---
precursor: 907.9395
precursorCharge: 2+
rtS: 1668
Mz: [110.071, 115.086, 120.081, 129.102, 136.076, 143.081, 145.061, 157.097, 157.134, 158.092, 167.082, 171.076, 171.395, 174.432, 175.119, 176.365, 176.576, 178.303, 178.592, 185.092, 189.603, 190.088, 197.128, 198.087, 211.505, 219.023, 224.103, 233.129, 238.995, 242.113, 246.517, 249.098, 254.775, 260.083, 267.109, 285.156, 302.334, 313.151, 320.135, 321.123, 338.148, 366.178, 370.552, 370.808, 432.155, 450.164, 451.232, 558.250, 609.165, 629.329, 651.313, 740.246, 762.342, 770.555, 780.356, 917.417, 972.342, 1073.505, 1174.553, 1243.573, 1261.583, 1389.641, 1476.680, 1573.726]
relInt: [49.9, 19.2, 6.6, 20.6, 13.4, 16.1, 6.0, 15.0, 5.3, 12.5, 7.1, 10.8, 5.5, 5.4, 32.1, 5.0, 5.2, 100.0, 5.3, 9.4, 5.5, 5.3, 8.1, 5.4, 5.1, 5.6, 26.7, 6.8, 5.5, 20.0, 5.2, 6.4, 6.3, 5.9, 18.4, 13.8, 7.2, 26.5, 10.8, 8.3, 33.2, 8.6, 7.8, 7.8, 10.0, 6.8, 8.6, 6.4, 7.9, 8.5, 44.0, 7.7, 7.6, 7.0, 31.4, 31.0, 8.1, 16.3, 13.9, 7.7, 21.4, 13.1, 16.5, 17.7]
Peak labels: 175.12 = y1 +R | 338.15 = y2 +M(+31.99) | 651.31 = y5 +ALE | 780.36 = y6 +E | 917.42 = y7 +H | 1073.51 = y9 +GV | 1174.55 = y10 +T | 1261.58 = y11 +S | 1389.64 = y13 +GA | 1476.68 = y14 +S | 1573.73 = y15 +P | 143.08 = b2 +AA | 158.09 = y1-17 | 321.12 = y2-17 | 450.16 = y3-17 | 762.34 = y6-18 | 1243.57 = y11-18 | 115.09 = a2 | 129.10 = int GV-28 | 145.06 = int SG | 157.10 = int GV | 167.08 = int PS-18 | 185.09 = int PS | 197.13 = int VP | 224.10 = int PSG-18 | 242.11 = int PSG | 249.10 = int HE-18 | 267.11 = int HE | 313.15 = int PSGA | 366.18 = int VHE | 451.23 = int HEAL | 110.07 = Imm-H
Best hit: AAVPSGASTGVHEALEM(+31.99)R
Confidence: high
Formula: C74H123N23O28S
Theoretical neutral mass: 1813.8629 Da
Explained intensity: 64%
Backbone bonds with an ion: 12 of 17
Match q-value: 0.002
Observed mass: 1813.864 Da

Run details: The material is from Scylla paramamosain. The proteins underwent trypsin digestion. Acquisition details: instrument Orbitrap Fusion Lumos, fragmentation HCD.